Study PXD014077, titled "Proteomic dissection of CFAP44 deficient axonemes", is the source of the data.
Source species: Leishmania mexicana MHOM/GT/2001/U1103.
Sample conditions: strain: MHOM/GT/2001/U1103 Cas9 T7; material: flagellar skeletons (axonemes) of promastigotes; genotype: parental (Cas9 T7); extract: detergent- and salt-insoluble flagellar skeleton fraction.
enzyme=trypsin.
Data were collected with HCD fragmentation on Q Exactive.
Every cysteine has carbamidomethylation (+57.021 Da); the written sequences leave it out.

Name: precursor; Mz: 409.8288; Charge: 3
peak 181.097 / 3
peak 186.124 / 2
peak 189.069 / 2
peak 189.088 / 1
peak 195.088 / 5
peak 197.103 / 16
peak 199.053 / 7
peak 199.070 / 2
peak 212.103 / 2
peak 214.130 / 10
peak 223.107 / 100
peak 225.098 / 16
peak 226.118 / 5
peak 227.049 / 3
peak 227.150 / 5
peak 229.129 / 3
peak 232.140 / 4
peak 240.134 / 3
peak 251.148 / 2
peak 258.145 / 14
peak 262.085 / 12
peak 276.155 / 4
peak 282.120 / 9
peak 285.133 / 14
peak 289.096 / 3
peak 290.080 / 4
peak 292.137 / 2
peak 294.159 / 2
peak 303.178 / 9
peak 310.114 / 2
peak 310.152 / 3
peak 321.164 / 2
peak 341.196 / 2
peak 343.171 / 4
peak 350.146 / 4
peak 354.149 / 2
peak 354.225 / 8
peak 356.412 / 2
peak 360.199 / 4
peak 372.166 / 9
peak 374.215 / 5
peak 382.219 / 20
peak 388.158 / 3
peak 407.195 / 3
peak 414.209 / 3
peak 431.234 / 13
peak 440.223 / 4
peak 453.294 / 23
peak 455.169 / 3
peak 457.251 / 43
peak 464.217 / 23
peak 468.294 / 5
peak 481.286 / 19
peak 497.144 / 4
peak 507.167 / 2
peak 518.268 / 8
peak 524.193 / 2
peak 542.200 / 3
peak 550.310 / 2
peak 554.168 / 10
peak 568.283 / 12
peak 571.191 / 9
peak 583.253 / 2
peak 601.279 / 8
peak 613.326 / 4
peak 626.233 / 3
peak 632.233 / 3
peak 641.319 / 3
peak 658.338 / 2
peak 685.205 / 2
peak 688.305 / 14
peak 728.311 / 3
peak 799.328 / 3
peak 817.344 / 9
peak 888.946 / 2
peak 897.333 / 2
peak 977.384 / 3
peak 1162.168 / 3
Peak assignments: y2 +EK = 276.16, y3 +M = 407.20, y4 +G = 464.22, y5 +H = 601.28, y6 +S = 688.31, y7 +E = 817.34, y8 +C = 977.38, y2-H2O = 258.15, y5-H2O 2+ = 292.14, y7-H2O = 799.33, a2 = 223.11, int SHG = 282.12, int HGME = 455.17
Candidate: SYCESHGMEK
Match probability: 99%
Elemental formula: C49H74N14O19S2
Calculated mass: 1226.4696 Da
Matched intensity: 33%
Protein: Mitochondrial carrier protein (LMXM_34_1460, E9B625)
Location: 127-136
Organism: Leishmania mexicana
Neutral mass: 1226.465 Da
Residues whose order the peaks leave open: S1-Y2, E9-K10